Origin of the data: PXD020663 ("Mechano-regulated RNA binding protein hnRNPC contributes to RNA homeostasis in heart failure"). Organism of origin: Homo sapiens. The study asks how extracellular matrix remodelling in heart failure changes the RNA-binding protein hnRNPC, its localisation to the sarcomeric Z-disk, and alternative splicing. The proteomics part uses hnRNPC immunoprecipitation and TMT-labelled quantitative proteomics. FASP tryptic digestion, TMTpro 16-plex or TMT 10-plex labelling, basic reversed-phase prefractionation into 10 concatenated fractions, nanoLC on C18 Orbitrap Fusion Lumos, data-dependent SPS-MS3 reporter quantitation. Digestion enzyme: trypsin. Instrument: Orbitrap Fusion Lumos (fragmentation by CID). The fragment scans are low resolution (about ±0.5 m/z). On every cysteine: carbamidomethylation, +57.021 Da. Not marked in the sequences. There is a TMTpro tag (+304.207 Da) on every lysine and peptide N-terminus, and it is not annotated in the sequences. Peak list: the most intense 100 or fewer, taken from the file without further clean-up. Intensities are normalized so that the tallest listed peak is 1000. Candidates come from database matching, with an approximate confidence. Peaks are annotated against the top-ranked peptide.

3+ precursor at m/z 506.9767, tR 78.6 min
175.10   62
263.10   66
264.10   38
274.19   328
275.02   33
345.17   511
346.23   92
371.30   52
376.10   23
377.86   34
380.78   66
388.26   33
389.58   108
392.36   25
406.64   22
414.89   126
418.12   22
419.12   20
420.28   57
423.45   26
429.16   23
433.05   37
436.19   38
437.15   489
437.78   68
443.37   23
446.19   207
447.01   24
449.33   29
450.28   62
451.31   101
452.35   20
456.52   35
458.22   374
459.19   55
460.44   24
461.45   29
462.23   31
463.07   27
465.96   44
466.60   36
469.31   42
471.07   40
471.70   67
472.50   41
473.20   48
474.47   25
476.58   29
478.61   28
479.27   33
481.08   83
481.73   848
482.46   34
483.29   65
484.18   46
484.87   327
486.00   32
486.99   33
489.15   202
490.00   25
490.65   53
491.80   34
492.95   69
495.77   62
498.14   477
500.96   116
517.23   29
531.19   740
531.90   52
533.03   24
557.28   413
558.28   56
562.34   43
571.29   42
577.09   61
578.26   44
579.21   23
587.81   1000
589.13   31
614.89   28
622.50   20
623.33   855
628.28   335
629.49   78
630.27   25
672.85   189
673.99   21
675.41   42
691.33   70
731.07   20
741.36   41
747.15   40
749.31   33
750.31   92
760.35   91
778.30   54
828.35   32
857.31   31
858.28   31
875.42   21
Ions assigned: 175.10: y1 +R; 274.19: y2 +V; 345.17: y3 +A; 458.22: y4 +L; 557.28: y5 +V; 628.28: y6 +A; 741.36: y7 +L; 414.89: y8^2 +S; 691.33: b4; 778.30: b5 +S; 389.58: b5^2; 446.19: b6^2 +L; 481.73: b7^2 +A; 531.19: b8^2 +V; 587.81: b9^2 +L; 623.33: b10^2 +A; 672.85: b11^2 +V; 760.35: b5-18; 437.15: b6-18^2; 750.31: a5; 500.96: parent-18^3; 459.19: y4 M+1; 558.28: y5 M+1
Best match: SEGLSLAVLAVR
Certainty: 99%
Next best: none close
Calculated monoisotopic mass: 1517.9102 Da
Intensity explained: 65%
Cleavages seen: 8 of 11
Protein match: Coiled-coil domain-containing protein 141 (CCDC141, Q6ZP82)
Protein positions: 381-392
Measured neutral mass: 1517.908 Da